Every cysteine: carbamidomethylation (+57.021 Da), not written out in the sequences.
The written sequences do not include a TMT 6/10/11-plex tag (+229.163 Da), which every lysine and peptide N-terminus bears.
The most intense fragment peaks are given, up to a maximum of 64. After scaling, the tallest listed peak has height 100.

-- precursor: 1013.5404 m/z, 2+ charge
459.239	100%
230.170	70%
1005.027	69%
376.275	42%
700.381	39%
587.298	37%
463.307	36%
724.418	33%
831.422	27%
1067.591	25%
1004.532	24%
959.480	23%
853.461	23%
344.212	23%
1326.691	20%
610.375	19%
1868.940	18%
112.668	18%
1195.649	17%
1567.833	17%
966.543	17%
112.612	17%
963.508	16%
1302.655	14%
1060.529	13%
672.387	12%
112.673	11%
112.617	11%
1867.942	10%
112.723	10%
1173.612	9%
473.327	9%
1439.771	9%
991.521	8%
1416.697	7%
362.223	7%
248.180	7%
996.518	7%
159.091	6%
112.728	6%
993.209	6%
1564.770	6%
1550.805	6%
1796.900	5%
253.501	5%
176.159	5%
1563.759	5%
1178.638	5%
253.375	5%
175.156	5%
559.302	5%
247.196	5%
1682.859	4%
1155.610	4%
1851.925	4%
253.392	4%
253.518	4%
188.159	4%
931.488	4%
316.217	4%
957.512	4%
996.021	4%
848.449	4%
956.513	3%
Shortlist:
- NDQLMQTLENFSK 0.99
Precursor error: +2.8 ppm; Backbone bonds with an ion: 12 of 12; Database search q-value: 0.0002; Order not shown by the fragments: none
Fragment matches:
459.239	100% = b2
230.170	70% = cleaved tag
1005.027	69% = precursor-NH3 2+
376.275	42% = y1
700.381	39% = b4
587.298	37% = b3
463.307	36% = y2
724.418	33% = y4
831.422	27% = b5
1067.591	25% = y7
1004.532	24% = precursor-H2O 2+
959.480	23% = b6
853.461	23% = y5
344.212	23% = b1
1326.691	20% = y9
610.375	19% = y3
1868.940	18% = none
112.668	18% = none
1195.649	17% = y8
1567.833	17% = y11
966.543	17% = y6
112.612	17% = none
963.508	16% = none
1302.655	14% = b9
1060.529	13% = b7
672.387	12% = a4
112.673	11% = none
112.617	11% = none
1867.942	10% = none
112.723	10% = none
1173.612	9% = b8
473.327	9% = none
1439.771	9% = y10
991.521	8% = none
1416.697	7% = b10
362.223	7% = none
248.180	7% = none
996.518	7% = none
159.091	6% = none
112.728	6% = none
993.209	6% = none
1564.770	6% = b11 isotope
1550.805	6% = y11-NH3
1796.900	5% = none
253.501	5% = none
176.159	5% = none
1563.759	5% = b11
1178.638	5% = none
253.375	5% = none
175.156	5% = none
559.302	5% = a3
247.196	5% = none
1682.859	4% = y12
1155.610	4% = b8-H2O
1851.925	4% = none
253.392	4% = none
253.518	4% = none
188.159	4% = none
931.488	4% = a6
316.217	4% = a1
957.512	4% = none
996.021	4% = none
848.449	4% = none
956.513	3% = none

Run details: Sample organism: Oceanidesulfovibrio marinus. The sample: run type: fraction series; strain: CS1; material: cells. The proteins underwent trypsin digestion. Acquisition details: instrument Q Exactive Plus, fragmentation HCD.